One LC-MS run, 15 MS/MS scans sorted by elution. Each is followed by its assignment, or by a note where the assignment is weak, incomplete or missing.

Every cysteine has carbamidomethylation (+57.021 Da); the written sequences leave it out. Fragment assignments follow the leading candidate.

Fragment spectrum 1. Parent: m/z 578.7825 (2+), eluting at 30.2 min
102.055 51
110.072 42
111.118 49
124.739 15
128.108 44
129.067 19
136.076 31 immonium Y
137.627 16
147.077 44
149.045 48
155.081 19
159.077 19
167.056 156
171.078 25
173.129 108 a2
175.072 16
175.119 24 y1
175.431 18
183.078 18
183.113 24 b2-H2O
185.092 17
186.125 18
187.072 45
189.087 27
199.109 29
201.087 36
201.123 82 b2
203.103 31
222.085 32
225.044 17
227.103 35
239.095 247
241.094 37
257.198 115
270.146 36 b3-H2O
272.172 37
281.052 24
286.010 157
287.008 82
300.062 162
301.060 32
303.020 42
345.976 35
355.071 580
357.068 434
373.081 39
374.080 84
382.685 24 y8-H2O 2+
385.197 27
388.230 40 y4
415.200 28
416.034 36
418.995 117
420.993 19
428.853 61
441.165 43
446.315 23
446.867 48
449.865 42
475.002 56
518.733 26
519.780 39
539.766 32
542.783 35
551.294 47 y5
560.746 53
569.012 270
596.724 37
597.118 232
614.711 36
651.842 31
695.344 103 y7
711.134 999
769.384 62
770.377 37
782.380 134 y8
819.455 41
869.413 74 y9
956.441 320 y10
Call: VTSSSGSYGGVR
Match probability: 99%
Next best: nothing close
Protein match: Keratin, type I cytoskeletal 19 (Krt19, P19001); Stretches of unproven order: V1-T2, G6-S7, G9-V11

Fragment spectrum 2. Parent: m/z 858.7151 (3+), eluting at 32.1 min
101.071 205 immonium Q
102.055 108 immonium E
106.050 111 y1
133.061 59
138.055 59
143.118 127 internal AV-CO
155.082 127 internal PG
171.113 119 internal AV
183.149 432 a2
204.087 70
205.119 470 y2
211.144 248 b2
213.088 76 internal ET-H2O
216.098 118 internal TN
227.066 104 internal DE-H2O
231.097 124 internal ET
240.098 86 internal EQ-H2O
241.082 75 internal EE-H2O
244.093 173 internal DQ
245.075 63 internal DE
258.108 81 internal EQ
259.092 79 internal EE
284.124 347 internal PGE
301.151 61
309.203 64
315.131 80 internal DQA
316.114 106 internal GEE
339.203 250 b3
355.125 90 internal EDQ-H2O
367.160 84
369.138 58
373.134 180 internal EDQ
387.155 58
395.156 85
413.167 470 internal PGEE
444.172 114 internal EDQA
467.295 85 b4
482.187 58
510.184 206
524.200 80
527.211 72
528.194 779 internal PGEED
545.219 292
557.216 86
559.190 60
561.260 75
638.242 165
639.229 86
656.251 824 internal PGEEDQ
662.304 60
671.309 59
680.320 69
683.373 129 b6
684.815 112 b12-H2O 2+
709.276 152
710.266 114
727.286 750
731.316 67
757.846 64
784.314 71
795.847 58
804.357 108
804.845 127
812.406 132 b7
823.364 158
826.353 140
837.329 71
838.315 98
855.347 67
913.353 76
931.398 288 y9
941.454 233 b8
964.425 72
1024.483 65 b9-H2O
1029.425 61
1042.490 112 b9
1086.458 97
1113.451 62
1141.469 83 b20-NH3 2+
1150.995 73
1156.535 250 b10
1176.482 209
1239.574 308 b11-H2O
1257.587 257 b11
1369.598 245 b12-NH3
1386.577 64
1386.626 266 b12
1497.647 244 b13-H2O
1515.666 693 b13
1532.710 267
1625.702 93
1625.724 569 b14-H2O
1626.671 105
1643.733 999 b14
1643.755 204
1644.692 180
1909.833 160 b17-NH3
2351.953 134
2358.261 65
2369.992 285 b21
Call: PIQKTDEETNTEEQPGEEDQAVS
Match probability: 99%
Next best: nothing close
Protein match: Defensin, alpha, 34 (Defa34, D3Z0J0); Stretches of unproven order: P1-I2, T5-D6, P15-A21

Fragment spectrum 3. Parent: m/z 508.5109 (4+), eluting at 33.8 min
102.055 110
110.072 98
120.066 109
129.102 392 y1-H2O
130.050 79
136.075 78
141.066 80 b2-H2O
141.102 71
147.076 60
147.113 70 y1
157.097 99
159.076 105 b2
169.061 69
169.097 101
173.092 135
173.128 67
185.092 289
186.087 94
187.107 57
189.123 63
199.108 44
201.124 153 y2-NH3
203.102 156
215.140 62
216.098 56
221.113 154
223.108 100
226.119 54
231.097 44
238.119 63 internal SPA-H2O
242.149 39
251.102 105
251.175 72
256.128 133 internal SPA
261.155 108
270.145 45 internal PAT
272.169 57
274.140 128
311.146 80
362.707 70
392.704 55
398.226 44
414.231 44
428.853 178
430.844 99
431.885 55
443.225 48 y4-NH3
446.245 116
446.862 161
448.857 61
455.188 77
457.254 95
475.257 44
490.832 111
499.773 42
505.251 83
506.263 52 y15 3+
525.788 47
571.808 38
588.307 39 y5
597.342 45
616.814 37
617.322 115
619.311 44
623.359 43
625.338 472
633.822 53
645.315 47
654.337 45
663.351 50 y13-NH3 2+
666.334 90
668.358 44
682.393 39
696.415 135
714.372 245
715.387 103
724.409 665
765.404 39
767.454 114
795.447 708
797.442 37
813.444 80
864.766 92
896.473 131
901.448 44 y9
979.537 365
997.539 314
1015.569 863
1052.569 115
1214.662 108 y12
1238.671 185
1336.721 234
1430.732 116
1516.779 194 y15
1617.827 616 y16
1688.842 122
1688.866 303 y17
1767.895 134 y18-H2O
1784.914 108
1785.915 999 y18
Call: ASSPATSSQGKKGQGAQNQAK
Match probability: 99%
Next best: nothing close
Protein match: Ribosome-binding protein 1 (Rrbp1, Q99PL5); Stretches of unproven order: A1-S2, S7-Q9, G10-K12, G13-A16, Q17-A20

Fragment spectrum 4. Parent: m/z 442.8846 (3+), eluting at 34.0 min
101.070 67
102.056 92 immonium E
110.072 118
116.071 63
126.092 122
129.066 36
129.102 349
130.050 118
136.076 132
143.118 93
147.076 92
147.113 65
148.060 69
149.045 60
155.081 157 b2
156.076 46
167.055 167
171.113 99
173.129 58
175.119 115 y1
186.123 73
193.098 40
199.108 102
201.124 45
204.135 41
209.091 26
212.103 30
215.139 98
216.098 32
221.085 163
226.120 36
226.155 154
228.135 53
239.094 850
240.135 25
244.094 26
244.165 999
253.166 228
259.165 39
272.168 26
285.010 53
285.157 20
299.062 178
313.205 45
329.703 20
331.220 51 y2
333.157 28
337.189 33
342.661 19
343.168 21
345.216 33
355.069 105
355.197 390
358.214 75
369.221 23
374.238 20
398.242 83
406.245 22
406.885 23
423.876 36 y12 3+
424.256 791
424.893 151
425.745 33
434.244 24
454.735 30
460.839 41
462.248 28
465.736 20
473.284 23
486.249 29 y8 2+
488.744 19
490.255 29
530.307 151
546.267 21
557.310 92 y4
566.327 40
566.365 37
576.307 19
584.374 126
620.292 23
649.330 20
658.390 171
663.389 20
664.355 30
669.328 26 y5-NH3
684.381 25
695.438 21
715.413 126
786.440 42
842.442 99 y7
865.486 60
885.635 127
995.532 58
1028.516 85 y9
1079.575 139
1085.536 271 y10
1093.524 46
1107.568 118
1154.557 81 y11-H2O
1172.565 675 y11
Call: GPSGGEGVEPERR
Match probability: 99%
Next best: nothing close
Protein match: LIM and SH3 domain protein 1 (Lasp1, Q61792); Stretches of unproven order: G7-E9, P10-E11

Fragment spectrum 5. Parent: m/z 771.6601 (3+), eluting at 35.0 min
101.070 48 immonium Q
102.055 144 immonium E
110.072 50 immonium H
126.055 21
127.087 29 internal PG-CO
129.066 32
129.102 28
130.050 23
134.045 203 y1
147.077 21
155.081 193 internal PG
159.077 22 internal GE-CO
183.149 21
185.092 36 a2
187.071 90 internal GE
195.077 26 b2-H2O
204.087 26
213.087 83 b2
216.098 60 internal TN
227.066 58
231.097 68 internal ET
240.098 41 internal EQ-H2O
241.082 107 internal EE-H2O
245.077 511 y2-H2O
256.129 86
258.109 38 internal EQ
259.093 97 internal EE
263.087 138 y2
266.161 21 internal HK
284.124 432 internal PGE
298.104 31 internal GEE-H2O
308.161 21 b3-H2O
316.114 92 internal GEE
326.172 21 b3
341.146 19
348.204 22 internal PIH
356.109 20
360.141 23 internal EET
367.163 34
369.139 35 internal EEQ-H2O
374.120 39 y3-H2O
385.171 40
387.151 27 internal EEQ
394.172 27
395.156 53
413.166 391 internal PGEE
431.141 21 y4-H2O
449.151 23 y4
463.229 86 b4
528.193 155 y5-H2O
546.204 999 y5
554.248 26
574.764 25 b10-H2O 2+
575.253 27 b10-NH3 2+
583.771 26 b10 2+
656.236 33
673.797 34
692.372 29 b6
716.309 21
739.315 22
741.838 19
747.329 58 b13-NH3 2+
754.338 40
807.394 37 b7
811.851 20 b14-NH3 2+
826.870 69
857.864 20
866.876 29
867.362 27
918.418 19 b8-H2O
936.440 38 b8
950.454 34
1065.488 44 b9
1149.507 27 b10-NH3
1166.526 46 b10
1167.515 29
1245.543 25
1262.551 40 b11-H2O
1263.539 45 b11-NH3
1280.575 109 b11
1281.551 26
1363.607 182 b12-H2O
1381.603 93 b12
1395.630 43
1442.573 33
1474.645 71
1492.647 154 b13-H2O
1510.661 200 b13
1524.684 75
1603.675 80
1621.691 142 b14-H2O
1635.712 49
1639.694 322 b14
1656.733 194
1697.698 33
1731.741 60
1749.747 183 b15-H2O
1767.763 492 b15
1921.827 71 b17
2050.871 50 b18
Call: DPIHKTDEETNTEEQPGEED
Match probability: 99%
Next best: nothing close
Stretches of unproven order: D1-P2, K5-T6

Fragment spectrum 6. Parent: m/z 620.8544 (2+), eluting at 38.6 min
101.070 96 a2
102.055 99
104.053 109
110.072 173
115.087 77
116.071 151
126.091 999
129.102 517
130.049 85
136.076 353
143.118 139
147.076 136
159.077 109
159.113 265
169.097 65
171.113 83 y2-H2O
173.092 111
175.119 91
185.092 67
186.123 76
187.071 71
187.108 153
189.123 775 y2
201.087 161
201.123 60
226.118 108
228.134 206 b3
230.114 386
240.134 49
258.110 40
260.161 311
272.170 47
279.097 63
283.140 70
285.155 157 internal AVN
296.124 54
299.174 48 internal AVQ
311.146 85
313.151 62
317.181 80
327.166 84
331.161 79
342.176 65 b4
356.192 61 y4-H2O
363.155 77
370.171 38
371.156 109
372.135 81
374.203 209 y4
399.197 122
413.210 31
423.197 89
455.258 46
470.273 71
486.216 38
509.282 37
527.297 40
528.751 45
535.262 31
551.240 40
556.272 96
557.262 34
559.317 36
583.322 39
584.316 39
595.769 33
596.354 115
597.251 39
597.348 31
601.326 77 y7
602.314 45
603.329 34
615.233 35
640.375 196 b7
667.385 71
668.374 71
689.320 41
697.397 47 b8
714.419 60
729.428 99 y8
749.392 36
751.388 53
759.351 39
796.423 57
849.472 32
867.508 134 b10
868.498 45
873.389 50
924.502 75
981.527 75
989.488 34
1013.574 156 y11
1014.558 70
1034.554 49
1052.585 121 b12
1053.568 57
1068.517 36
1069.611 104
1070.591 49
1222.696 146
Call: GAVNVAKGAVQGGL
Match probability: 80%
Next best: GAVNVAKGAVGQGL 15%

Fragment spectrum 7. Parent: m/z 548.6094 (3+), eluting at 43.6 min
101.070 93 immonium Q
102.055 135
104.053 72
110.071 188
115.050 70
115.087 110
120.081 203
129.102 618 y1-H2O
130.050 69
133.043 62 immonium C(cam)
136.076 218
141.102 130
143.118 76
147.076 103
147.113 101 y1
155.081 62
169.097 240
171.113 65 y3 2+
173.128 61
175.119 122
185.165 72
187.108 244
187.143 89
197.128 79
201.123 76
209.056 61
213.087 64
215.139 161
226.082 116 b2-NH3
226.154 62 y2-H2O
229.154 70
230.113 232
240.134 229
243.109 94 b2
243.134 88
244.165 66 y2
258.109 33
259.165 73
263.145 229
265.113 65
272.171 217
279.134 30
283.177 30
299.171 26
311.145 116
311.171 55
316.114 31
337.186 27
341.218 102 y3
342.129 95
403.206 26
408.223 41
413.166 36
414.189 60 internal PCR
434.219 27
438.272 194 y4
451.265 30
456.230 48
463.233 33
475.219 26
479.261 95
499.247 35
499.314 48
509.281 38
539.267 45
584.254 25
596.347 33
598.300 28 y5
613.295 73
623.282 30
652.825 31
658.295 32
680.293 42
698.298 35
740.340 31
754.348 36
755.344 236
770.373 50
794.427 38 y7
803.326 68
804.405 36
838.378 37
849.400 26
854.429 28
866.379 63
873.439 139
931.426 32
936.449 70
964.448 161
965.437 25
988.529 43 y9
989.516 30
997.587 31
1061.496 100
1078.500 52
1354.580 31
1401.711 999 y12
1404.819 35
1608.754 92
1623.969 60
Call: NQPCRPPPVCPPPK
Match probability: 99%
Next best: nothing close
Protein match: Small proline-rich protein 2A1 (Sprr2a1, Q9CQK8); Stretches of unproven order: N1-Q2, P3-R5, P8-V9

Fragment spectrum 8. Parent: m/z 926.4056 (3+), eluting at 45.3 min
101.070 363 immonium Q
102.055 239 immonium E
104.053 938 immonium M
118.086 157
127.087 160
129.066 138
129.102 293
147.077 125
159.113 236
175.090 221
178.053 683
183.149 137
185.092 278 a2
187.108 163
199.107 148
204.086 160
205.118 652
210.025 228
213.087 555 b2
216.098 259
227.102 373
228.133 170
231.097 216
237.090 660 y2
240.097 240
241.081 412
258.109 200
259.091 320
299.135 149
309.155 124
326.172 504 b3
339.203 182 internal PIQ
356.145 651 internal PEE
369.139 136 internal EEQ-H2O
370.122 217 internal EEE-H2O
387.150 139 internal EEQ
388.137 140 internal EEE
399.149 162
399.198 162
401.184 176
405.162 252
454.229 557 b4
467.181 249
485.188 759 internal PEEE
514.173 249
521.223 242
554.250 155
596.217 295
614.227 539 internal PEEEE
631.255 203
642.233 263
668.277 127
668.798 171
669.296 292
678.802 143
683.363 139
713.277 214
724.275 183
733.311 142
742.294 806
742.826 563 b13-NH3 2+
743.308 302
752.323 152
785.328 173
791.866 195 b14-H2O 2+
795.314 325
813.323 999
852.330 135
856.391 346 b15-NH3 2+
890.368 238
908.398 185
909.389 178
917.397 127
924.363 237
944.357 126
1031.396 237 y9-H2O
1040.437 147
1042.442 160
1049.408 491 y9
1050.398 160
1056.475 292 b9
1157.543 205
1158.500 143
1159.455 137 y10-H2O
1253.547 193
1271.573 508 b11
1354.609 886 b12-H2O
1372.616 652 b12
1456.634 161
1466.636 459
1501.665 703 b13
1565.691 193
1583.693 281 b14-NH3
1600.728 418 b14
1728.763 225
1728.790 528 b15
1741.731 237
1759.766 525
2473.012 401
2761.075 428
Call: DPIQKTDEETNTEVQPEEEEQAMS
Match probability: 99%
Next best: nothing close
Protein match: Defensin, alpha, 40 (Defa40, L7N231); Stretches of unproven order: D1-P2, K5-E9, T10-N11, P16-A22, M23-S24

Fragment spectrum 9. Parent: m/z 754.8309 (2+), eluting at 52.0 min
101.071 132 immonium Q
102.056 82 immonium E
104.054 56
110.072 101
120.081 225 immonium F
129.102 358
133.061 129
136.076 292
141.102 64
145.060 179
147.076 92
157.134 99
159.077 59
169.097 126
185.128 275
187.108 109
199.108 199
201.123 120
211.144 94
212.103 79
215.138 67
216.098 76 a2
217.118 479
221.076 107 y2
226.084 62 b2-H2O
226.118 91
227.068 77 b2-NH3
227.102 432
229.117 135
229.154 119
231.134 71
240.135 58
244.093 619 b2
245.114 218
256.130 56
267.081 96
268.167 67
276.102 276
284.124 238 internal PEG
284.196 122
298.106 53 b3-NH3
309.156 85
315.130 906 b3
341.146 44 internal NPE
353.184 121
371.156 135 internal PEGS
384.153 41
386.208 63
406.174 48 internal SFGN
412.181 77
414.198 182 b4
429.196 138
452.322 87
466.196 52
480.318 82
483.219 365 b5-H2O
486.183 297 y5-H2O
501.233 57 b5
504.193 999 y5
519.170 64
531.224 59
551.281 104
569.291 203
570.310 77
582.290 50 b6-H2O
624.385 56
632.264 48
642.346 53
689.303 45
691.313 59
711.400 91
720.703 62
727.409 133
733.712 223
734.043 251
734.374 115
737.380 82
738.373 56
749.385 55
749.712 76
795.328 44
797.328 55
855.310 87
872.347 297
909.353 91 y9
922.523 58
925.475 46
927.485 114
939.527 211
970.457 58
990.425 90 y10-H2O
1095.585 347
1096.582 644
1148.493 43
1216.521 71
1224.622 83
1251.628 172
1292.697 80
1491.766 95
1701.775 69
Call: DQAVSVSFGNPEGSD
Match probability: 99%
Next best: nothing close
Protein match: Alpha-defensin 26 (Defa26, Q3L180); Stretches of unproven order: D1-Q2, S7-N10, P11-G13, S14-D15

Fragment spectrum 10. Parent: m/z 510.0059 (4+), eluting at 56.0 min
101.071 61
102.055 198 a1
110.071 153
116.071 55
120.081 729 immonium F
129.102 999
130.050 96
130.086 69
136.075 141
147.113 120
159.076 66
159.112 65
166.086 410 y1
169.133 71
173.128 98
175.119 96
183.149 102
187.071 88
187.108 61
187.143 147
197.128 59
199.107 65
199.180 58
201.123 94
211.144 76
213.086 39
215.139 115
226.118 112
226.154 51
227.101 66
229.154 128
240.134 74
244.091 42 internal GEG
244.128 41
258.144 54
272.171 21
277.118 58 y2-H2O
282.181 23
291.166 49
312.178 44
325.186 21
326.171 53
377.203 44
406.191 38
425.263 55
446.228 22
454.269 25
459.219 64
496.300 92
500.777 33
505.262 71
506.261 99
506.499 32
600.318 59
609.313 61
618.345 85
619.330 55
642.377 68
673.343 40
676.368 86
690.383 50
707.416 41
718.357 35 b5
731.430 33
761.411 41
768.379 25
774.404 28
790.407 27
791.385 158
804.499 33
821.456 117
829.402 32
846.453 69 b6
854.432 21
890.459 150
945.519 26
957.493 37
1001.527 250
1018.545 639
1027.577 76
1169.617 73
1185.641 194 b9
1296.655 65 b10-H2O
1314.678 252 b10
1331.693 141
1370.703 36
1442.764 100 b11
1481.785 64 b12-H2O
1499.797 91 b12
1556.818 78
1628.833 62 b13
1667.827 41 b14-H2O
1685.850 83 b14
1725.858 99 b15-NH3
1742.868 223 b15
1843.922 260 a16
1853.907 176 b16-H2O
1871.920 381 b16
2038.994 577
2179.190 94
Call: ERRFEKPLEEKGEGGEF
Match probability: 99%
Next best: nothing close
Protein match: SERPINE1 mRNA-binding protein 1 (Serbp1, Q9CY58); Stretches of unproven order: E1-E5, P7-E9

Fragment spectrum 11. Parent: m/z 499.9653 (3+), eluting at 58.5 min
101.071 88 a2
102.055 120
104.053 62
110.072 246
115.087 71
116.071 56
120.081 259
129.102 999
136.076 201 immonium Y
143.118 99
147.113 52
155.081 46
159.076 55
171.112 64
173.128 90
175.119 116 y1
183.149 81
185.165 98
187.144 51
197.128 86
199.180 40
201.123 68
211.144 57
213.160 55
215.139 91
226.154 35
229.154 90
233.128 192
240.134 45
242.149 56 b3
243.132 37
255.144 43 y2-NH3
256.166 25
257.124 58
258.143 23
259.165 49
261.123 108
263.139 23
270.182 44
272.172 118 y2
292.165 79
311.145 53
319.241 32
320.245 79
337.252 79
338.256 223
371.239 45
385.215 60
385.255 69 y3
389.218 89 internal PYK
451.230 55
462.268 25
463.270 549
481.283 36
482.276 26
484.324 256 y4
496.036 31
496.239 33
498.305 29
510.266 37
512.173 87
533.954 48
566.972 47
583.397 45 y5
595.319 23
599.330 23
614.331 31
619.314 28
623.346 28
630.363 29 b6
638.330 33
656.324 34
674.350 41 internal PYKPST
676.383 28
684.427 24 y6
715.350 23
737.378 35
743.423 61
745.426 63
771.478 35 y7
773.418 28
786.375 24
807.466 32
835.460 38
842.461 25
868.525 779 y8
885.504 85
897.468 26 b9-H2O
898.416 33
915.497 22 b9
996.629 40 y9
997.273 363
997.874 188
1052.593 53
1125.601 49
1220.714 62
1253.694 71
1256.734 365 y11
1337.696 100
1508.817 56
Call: AGLPYKPSTVVIPR
Match probability: 99%
Next best: nothing close
Protein match: Claudin-15 (Cldn15, Q9Z0S5); Stretches of unproven order: A1-L3, P4-Y5

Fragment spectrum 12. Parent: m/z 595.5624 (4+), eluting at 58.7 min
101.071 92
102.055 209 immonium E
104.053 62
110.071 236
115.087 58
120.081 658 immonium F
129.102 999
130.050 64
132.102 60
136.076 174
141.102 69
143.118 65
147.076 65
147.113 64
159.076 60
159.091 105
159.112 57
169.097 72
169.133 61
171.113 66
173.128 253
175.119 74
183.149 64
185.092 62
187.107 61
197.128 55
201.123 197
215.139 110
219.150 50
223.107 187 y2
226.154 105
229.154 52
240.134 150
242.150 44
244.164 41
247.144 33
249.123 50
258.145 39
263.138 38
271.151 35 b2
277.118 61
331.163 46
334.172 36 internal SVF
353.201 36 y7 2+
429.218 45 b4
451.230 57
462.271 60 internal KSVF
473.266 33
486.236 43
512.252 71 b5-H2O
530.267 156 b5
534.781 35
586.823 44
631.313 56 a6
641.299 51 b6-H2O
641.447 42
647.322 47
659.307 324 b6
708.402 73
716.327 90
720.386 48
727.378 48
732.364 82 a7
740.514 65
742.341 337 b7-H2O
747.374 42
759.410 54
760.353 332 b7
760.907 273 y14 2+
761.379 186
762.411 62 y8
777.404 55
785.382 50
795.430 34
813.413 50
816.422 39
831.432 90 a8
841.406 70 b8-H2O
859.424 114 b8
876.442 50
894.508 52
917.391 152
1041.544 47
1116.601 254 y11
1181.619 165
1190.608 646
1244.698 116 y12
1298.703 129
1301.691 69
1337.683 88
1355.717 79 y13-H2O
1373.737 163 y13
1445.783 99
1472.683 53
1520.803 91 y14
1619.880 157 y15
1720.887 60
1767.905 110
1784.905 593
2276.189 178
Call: NRTGTETVFEKPKEGPAKSVFG
Match probability: 99%
Next best: nothing close
Protein match: Musculoskeletal embryonic nuclear protein 1 (Mustn1, Q99JI1); Stretches of unproven order: N1-R2, T3-G4, P12-E14, P16-V20, F21-G22

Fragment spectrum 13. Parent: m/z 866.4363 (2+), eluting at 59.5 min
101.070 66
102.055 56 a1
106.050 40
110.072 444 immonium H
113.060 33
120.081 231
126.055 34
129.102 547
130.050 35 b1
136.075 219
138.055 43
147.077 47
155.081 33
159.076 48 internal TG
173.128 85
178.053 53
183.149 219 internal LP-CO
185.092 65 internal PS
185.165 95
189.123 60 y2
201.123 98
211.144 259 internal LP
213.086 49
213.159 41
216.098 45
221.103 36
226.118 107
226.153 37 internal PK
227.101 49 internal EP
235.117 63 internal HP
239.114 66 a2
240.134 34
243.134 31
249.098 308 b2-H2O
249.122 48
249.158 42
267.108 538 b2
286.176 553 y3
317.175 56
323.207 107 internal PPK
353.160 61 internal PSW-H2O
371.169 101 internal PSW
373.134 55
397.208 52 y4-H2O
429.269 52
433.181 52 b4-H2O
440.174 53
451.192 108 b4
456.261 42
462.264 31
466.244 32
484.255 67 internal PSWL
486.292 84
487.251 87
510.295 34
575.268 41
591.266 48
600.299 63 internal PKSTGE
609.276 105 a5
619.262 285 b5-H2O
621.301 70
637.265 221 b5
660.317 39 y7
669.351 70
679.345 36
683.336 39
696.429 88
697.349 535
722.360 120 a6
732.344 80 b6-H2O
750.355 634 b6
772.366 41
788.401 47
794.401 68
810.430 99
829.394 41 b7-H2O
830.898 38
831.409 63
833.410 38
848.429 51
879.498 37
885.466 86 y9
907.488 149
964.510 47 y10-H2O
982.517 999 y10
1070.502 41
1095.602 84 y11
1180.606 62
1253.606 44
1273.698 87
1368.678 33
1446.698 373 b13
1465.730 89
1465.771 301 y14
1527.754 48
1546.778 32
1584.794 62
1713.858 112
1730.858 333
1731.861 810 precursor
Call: [+42.0106]-SHPSWLPPKSTGEPLG
Match probability: 99%
Next best: nothing close
Protein match: Lipoma-preferred partner homolog (Lpp, Q8BFW7); Stretches of unproven order: P3-S4, P8-K9, S10-E13, L15-G16

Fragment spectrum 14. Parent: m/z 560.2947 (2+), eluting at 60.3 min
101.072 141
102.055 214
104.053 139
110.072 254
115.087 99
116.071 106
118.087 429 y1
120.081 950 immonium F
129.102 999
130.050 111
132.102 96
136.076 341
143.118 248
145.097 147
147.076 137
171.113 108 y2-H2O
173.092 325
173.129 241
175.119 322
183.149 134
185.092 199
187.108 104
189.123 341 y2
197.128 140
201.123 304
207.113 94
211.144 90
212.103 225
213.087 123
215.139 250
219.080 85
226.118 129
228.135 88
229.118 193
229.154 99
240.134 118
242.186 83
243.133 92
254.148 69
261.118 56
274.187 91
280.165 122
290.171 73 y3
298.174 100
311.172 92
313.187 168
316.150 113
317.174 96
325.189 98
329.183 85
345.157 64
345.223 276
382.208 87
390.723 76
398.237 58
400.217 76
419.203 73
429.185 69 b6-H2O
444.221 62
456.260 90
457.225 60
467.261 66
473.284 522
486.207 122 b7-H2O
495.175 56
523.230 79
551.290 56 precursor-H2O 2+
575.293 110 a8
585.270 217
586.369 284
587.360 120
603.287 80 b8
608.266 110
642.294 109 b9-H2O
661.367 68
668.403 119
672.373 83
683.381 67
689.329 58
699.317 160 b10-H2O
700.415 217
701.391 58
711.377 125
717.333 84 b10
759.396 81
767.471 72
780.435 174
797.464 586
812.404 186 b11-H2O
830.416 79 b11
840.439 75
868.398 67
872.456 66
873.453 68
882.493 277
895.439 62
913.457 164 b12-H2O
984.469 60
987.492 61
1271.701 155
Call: GGFGGAGVGGITAV
Match probability: 90%
Next best: nothing close
Protein match: Keratin, type II cytoskeletal 8 (Krt8, P11679); Stretches of unproven order: G1-V8

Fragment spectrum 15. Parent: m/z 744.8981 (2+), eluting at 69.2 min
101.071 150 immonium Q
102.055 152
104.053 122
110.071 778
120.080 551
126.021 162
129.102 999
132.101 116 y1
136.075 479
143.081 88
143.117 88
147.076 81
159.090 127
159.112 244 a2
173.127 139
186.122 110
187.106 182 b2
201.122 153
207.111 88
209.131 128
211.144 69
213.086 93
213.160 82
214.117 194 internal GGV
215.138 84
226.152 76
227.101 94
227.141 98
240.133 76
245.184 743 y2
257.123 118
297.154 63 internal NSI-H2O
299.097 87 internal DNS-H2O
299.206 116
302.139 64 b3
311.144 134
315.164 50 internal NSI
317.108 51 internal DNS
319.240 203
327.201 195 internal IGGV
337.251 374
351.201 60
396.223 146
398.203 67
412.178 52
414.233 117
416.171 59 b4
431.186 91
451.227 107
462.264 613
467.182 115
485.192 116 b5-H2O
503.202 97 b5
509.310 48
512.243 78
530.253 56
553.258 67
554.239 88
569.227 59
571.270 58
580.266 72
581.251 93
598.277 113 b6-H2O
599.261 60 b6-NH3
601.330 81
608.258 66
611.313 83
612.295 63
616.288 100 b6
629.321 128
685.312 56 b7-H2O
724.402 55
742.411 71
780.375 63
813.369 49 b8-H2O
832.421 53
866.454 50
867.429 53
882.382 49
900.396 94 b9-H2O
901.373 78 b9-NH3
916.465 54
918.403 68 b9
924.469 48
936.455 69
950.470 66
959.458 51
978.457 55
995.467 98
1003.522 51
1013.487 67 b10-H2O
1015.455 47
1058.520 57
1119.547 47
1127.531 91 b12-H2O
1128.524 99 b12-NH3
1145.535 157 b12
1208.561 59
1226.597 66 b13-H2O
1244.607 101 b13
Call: SVDNSISQSIGGVIL
Match probability: 99%
Next best: nothing close
Protein match: Fructose-bisphosphate aldolase B (Aldob, Q91Y97); Stretches of unproven order: S1-V2, S7-S9, I10-G12

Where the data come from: The sample was sourced from Mus musculus. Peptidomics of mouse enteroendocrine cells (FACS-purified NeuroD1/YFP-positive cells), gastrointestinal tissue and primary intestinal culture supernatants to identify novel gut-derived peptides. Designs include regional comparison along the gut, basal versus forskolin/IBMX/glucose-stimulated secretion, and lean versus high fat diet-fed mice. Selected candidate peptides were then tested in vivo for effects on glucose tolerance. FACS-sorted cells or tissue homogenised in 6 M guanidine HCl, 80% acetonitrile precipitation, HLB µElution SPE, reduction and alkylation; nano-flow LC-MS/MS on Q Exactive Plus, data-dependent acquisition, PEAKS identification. The peptides under study were measured in the absence of a protease digestion step.